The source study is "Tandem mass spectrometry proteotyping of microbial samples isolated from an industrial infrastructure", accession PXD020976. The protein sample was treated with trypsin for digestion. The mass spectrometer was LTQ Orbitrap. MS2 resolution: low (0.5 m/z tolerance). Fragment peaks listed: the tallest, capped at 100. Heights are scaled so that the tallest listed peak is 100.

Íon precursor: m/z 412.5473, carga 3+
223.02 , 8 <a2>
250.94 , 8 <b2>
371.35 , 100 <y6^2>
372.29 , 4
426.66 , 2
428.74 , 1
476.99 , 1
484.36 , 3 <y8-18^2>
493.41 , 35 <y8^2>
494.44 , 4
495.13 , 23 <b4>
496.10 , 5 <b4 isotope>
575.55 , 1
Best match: SYEDPKEVIR, probability 90%
Chemical formula: C54H86N14O19; Mass error: +0.6 ppm; Bond coverage: 2 of 9; Protein match: Trigger factor (tig, A0A7X2HME6); Position in protein: 390-399; Observed mass: 1234.620 Da; Order not shown by the fragments: S1-Y2, E3-D4, P5-R10